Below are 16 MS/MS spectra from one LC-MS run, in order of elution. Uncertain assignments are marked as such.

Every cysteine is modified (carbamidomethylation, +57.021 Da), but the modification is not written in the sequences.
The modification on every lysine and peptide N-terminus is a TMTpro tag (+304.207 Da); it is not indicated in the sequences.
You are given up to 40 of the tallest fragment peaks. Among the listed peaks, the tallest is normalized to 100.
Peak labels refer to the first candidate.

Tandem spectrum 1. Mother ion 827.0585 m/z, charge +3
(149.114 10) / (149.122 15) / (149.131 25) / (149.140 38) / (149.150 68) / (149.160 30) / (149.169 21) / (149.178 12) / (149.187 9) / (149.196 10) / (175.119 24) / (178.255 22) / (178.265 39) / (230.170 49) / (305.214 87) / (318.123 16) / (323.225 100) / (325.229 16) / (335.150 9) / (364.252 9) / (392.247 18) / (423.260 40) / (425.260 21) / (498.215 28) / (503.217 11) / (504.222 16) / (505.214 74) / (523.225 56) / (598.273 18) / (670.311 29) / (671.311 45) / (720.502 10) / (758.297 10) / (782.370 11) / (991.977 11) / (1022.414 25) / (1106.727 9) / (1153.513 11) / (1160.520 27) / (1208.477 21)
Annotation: y1 at 175.119 | y2 at 335.150 | y3 at 498.215 | y5 at 758.297 | y7 at 1022.414 | y9 at 1208.477 | b1 at 392.247 | b4 at 782.370 | y2-NH3 at 318.123 | a1 at 364.252 | whole tag at 305.214
Candidate sequences:
1. SCTEGKGEYTMEYCR	0.99
Neutral mass: 2478.154 Da | Stretches of unproven order: C2-E4, G5-K6, G7-E8, Y9-T10, M11-E12

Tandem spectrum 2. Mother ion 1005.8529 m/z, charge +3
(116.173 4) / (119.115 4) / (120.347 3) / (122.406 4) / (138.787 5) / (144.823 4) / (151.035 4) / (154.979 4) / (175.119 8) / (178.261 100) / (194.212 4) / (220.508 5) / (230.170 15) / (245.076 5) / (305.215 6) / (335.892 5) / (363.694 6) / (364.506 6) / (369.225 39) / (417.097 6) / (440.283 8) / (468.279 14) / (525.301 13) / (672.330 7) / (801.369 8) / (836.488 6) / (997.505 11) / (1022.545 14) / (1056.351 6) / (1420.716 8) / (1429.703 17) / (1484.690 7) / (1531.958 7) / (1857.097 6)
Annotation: y1 at 175.119 | y3 at 369.225 | y6 at 672.330 | y7 at 801.369 | y16^2 at 997.505 | b1 at 468.279 | b2 at 525.301 | b5 at 836.488 | b7 at 1022.545 | a1 at 440.283 | whole tag at 305.215
Candidate sequences:
1. YGPLTADGTTAAETKEESSEPPR	0.90
Neutral mass: 3014.537 Da | Stretches of unproven order: P3-T5, A6-D7, G8-E16, S18-E20

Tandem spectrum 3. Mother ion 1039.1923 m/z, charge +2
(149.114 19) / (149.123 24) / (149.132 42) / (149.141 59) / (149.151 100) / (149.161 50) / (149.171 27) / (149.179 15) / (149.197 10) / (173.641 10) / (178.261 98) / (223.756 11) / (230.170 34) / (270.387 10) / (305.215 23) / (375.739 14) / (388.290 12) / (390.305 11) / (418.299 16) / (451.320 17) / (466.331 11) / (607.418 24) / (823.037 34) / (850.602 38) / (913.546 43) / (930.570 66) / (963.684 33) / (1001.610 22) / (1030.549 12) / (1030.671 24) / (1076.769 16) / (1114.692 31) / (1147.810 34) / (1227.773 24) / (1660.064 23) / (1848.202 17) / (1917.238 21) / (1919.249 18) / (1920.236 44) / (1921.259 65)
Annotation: y1 at 451.320 | y2 at 607.418 | y5 at 930.570 | y6 at 1001.610 | y7 at 1114.692 | y8 at 1227.773 | y9 at 1660.064 | b1 at 418.299 | b2 at 850.602 | b3 at 963.684 | b4 at 1076.769 | b5 at 1147.810 | y5-NH3 at 913.546 | a1 at 390.305 | prec-NH3^2 at 1030.671 | whole tag at 305.215
Candidate sequences:
1. IKIIAPPERK	0.99
Neutral mass: 2076.370 Da | Stretches of unproven order: P6-E8

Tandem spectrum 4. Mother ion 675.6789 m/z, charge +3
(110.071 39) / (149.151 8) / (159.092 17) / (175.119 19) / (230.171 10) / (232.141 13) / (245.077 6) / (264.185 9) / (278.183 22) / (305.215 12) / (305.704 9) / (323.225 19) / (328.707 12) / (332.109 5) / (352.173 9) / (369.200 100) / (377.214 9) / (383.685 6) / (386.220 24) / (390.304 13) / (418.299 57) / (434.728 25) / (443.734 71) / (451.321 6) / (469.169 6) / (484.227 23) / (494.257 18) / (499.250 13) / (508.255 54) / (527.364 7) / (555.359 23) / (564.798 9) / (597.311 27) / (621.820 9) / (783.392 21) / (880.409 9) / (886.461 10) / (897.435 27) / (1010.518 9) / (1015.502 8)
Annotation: y1 at 175.119 | y2 at 232.141 | y3 at 369.200 | y4 at 484.227 | y5 at 597.311 | y6 at 783.392 | y7 at 897.435 | y8 at 1010.518 | b1 at 418.299 | b2 at 555.359 | b2^2 at 278.183 | b3^2 at 328.707 | b4^2 at 386.220 | b5 at 886.461 | b5^2 at 443.734 | b6 at 1015.502 | b6^2 at 508.255 | b7^2 at 564.798 | b8^2 at 621.820 | y3-NH3 at 352.173 | y6-NH3^2 at 383.685 | y7-NH3 at 880.409 | b4-H2O^2 at 377.214 | b5-H2O^2 at 434.728 | b6-H2O^2 at 499.250 | a1 at 390.304 | a2 at 527.364 | internal-DE at 245.077 | internal-TDD at 332.109 | internal-HTDD at 469.169 | immonium H at 110.071 | immonium W at 159.092 | whole tag at 305.215
Candidate sequences:
1. LHTDDELNWLDHGR	0.99
Neutral mass: 2024.015 Da | Stretches of unproven order: none

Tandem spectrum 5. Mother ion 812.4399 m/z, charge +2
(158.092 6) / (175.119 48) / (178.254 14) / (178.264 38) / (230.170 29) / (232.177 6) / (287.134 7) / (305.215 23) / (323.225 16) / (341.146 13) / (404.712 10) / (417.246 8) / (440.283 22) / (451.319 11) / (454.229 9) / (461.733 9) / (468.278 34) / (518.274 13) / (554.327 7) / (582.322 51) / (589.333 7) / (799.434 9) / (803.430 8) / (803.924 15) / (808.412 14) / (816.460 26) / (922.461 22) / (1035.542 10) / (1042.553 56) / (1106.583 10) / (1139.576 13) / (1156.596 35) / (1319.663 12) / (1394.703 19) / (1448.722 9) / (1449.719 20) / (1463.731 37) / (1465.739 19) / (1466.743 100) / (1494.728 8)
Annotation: y1 at 175.119 | y3 at 417.246 | y5 at 589.333 | y7 at 816.460 | y9 at 1042.553 | y10 at 1156.596 | b1 at 468.278 | b2 at 582.322 | b4 at 808.412 | b5 at 922.461 | b6 at 1035.542 | b7 at 1106.583 | y1-NH3 at 158.092 | y2-NH3 at 287.134 | y7-NH3 at 799.434 | y10-NH3 at 1139.576 | a1 at 440.283 | a2 at 554.327 | prec-H2O^2 at 803.430 | prec-NH3^2 at 803.924 | internal-NPE at 341.146 | internal-PENL at 454.229 | whole tag at 305.215
Candidate sequences:
1. YNPENLATLER	0.99
Neutral mass: 1622.865 Da | Stretches of unproven order: P3-E4, L9-E10

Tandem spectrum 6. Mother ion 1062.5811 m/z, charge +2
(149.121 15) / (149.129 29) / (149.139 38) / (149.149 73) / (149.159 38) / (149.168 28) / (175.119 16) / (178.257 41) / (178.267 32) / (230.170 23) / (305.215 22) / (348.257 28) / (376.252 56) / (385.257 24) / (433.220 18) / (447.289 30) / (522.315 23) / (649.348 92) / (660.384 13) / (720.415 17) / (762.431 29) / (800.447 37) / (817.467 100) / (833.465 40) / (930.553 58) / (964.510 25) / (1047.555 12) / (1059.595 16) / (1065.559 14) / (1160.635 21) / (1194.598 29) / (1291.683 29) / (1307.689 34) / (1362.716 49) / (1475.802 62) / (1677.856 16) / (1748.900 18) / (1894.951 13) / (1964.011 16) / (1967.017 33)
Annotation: y1 at 175.119 | y3 at 385.257 | y4 at 522.315 | y6 at 720.415 | y7 at 817.467 | y8 at 930.553 | y9 at 1059.595 | y10 at 1160.635 | y11 at 1291.683 | y12 at 1362.716 | y13 at 1475.802 | y15 at 1677.856 | y16 at 1748.900 | b1 at 376.252 | b2 at 447.289 | b4 at 649.348 | b5 at 762.431 | b6 at 833.465 | b7 at 964.510 | b8 at 1065.559 | b9 at 1194.598 | b10 at 1307.689 | y7-NH3 at 800.447 | b8-H2O at 1047.555 | a1 at 348.257 | internal-PPTH at 433.220 | whole tag at 305.215
Candidate sequences:
1. AASDIAMTELPPTHPIR	0.99
Neutral mass: 2123.148 Da | Stretches of unproven order: S3-D4, P12-T13, P15-I16

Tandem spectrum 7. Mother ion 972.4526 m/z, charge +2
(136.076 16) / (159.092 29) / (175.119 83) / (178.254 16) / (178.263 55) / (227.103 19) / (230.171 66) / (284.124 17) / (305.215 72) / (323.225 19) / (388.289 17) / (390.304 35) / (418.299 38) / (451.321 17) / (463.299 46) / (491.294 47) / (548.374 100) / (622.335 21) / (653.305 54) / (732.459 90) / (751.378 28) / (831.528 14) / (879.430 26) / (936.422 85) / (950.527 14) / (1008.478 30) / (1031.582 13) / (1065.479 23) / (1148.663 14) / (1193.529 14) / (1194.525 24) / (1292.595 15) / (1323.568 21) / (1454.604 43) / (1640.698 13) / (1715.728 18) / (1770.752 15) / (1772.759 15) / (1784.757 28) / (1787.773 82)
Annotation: y1 at 175.119 | y4 at 653.305 | y7 at 936.422 | y9 at 1193.529 | b1 at 491.294 | b2 at 622.335 | b3 at 751.378 | b4 at 879.430 | b5 at 1008.478 | a1 at 463.299 | internal-EGP at 284.124 | immonium Y at 136.076 | immonium W at 159.092 | whole tag at 305.215
Candidate sequences:
1. WMEQEGPEYWER	0.99
Neutral mass: 1942.891 Da | Stretches of unproven order: G6-E8, Y9-E11

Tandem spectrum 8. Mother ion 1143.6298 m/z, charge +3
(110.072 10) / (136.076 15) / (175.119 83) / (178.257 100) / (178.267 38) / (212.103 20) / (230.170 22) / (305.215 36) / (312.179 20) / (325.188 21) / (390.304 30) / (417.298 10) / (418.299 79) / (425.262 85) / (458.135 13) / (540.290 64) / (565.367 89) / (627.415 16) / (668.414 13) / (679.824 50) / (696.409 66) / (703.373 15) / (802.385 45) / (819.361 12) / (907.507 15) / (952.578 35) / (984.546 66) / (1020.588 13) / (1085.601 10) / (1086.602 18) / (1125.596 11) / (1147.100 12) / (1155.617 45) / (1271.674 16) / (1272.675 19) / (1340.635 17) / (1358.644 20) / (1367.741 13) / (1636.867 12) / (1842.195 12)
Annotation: y1 at 175.119 | y2 at 312.179 | y3 at 425.262 | y4 at 540.290 | y6 at 802.385 | y11 at 1358.644 | y11^2 at 679.824 | y17^2 at 1155.617 | b1 at 418.299 | b2 at 565.367 | b3 at 696.409 | b5 at 907.507 | b6 at 1020.588 | y11-H2O at 1340.635 | y17-NH3^2 at 1147.100 | a1 at 390.304 | a3 at 668.414 | internal-PN at 212.103 | internal-PNL at 325.188 | internal-PPK at 627.415 | internal-PPKIPD at 952.578 | immonium H at 110.072 | whole tag at 305.215
Candidate sequences:
1. LFMPNLVPPKIPDGERVDFDDIHR	0.99
Neutral mass: 3427.868 Da | Stretches of unproven order: P4-N5, P8-D13, G14-D18, F19-D20

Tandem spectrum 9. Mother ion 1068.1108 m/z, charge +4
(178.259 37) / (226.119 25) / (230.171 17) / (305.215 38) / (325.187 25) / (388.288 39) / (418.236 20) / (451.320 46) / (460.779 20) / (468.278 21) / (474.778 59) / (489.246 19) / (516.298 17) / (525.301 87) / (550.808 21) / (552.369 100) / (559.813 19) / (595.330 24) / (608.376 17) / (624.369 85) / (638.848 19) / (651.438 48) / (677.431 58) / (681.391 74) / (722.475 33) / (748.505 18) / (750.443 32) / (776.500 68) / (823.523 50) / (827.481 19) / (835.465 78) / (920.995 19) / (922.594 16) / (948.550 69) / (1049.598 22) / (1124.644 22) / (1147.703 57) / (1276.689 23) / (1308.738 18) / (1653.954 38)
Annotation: y1 at 451.320 | y2 at 552.369 | y3 at 651.438 | y4 at 722.475 | y5 at 823.523 | y6 at 922.594 | y8 at 1147.703 | y12^2 at 750.443 | y14 at 1653.954 | y14^2 at 827.481 | b1 at 468.278 | b2 at 525.301 | b3 at 624.369 | b4 at 681.391 | b6 at 835.465 | b7 at 948.550 | b8 at 1049.598 | b20^2 at 1308.738 | b11-H2O at 1276.689 | internal-PQ at 226.119 | internal-PQV at 325.187 | internal-PFK at 677.431 | internal-PFKV at 776.500 | whole tag at 305.215
Candidate sequences:
1. YGVGPGITSASVVANYPFKVPGPPGTPQVTAVTK	0.90
Neutral mass: 4268.414 Da | Stretches of unproven order: P5-G6, S9-V20, P21-G22, P23-T26, P27-Q28

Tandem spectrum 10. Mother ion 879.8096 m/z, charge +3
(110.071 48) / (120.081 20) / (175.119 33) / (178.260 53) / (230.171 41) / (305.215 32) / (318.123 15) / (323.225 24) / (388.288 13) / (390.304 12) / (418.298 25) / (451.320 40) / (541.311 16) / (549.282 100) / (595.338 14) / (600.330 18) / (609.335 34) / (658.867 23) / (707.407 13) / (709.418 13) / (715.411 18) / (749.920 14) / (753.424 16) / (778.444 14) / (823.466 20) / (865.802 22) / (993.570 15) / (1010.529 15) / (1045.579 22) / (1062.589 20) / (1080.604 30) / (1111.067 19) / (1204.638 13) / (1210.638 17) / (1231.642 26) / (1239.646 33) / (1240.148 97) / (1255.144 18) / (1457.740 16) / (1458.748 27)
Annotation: y1 at 175.119 | y4 at 549.282 | y13 at 1457.740 | b1 at 418.298 | b4 at 707.407 | b5 at 778.444 | b7^2 at 541.311 | y2-NH3 at 318.123 | a1 at 390.304 | immonium F at 120.081 | whole tag at 305.215 | y13 iso1 at 1458.748
Candidate sequences:
1. LTGMAFRVPTPNVSVVDLTCR	0.90
Neutral mass: 2636.407 Da | Stretches of unproven order: T2-M4, F6-R7, P9-D17, L18-C20

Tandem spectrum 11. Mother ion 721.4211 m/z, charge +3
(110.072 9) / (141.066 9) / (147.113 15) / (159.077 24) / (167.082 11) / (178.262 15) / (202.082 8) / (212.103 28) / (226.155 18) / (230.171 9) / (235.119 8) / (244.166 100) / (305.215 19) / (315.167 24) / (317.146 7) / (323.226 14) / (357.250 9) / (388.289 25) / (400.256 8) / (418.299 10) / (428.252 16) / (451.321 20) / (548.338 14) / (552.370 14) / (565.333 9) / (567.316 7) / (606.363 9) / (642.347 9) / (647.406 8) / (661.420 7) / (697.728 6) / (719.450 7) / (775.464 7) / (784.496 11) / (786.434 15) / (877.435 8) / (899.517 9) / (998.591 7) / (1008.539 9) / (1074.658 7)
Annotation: b1 at 418.299 | b3 at 606.363 | b4 at 719.450 | whole tag at 305.215
Candidate sequences:
1. LGMIAGGTGITPM(+15.99)LQLIR	0.60
2. something else	0.40
Neutral mass: 2161.241 Da

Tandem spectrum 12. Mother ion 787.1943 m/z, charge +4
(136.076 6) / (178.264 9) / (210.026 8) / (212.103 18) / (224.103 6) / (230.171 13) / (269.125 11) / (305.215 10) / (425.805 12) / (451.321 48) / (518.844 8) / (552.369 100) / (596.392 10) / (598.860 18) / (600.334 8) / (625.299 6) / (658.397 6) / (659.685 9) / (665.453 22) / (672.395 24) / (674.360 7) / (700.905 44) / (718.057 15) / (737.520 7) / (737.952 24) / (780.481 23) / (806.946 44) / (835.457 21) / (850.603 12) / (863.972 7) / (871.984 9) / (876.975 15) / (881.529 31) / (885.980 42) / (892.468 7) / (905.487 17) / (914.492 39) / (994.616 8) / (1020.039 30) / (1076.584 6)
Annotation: y1 at 451.321 | y2 at 552.369 | y3 at 665.453 | y4 at 780.481 | y5 at 881.529 | y6 at 994.616 | b1 at 737.520 | b2 at 850.603 | b2^2 at 425.805 | b3^2 at 518.844 | b4^2 at 598.860 | b5^2 at 672.395 | b6^2 at 700.905 | b8^2 at 806.946 | b9^2 at 835.457 | b10^2 at 885.980 | b11^2 at 914.492 | b13^2 at 1020.039 | b14^2 at 1076.584 | b10-H2O^2 at 876.975 | b11-H2O^2 at 905.487 | internal-PN at 212.103 | internal-GPN at 269.125 | whole tag at 305.215
Candidate sequences:
1. KIWCFGPDGTGPNILTDITK	0.99
Neutral mass: 3144.748 Da | Stretches of unproven order: P7-D8, P12-N13

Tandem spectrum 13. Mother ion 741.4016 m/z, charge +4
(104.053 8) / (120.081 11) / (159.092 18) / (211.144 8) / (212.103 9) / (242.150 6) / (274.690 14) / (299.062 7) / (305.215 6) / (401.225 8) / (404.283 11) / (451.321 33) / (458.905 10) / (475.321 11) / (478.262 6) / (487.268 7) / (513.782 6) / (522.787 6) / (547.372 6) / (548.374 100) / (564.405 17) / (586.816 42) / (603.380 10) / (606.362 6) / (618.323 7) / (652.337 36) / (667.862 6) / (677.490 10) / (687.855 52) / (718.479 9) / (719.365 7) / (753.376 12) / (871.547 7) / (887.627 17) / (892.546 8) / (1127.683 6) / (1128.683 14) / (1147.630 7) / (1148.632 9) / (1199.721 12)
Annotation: y1 at 451.321 | y2 at 548.374 | y2^2 at 274.690 | y4 at 718.479 | y6 at 892.546 | b1 at 404.283 | b2 at 475.321 | b3 at 606.362 | immonium M at 104.053 | immonium F at 120.081 | whole tag at 305.215
Candidate sequences:
1. VAMQDATAQM(+15.99)AMLQFISSGLPK	0.45
2. VAMQDATAQMAM(+15.99)LQFISSGLPK	0.40
3. something else	0.15
The fragments leave the site open.
Neutral mass: 2961.577 Da

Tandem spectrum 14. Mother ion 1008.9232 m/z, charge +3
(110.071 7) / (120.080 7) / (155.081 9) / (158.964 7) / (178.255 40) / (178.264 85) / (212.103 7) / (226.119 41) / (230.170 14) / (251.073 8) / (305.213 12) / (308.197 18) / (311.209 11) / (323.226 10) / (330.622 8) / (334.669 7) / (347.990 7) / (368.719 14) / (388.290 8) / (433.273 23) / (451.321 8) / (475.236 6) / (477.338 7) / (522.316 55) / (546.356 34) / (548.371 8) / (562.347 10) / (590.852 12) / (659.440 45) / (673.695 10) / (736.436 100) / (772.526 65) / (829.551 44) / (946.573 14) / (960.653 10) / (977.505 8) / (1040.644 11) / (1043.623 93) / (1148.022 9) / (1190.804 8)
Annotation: y4 at 736.436 | y4^2 at 368.719 | y6 at 946.573 | y7 at 1043.623 | y7^2 at 522.316 | b1 at 433.273 | b2 at 546.356 | b3 at 659.440 | b4 at 772.526 | b5 at 829.551 | b7 at 1040.644 | internal-GP at 155.081 | internal-PN at 212.103 | internal-PGA at 226.119 | internal-LPP at 308.197 | whole tag at 305.213
Candidate sequences:
1. QILLGPNTGLSGGMPGALPPLPGKM	0.90
Neutral mass: 3023.748 Da | Stretches of unproven order: P6-N7, T8-L18, P20-L21, P22-M25

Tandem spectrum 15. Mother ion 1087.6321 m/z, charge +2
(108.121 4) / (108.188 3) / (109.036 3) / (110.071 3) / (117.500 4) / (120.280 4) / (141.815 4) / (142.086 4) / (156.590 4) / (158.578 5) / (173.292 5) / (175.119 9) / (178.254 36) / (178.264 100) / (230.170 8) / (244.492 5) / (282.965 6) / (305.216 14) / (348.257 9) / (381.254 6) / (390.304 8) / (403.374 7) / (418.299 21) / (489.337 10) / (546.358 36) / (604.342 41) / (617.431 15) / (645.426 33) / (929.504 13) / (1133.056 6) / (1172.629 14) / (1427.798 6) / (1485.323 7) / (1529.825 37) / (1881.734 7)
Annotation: y1 at 175.119 | y5 at 604.342 | y8 at 929.504 | y11 at 1172.629 | y14 at 1529.825 | b1 at 418.299 | b2 at 489.337 | b3 at 546.358 | b4 at 645.426 | a1 at 390.304 | a4 at 617.431 | whole tag at 305.216
Candidate sequences:
1. LAGVPFLGSVPLDSQLTR	0.90
Neutral mass: 2173.250 Da | Stretches of unproven order: P5-L7, G8-V10, P11-D13, S14-T17

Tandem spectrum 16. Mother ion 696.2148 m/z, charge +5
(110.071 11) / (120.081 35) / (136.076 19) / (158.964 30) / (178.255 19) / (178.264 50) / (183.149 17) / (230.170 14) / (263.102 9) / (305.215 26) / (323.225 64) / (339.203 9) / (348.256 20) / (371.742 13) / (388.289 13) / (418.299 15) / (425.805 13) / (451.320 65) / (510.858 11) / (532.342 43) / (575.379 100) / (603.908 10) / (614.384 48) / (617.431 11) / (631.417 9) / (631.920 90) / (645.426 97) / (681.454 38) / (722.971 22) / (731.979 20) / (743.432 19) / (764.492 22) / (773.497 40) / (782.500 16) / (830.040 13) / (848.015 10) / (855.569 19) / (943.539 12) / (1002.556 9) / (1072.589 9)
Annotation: y1 at 451.320 | y2 at 614.384 | y3 at 743.432 | y5 at 943.539 | y6 at 1072.589 | b1 at 418.299 | b2^2 at 425.805 | b4^2 at 510.858 | b5^2 at 575.379 | b6^2 at 631.920 | b7^2 at 681.454 | b8^2 at 731.979 | b9^2 at 782.500 | b8-H2O^2 at 722.971 | b9-H2O^2 at 773.497 | b10-H2O^2 at 830.040 | immonium F at 120.081 | immonium Y at 136.076 | whole tag at 305.215
Candidate sequences:
1. LKLGEIVTTIPTIGFNVETVEYK	0.99
Neutral mass: 3476.038 Da | Stretches of unproven order: L3-G4, I10-V17, T19-V20

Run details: Source organism: Mus musculus. Sample details: material: heart. Protease for the digest: trypsin. Instrument: Orbitrap Fusion Lumos, HCD.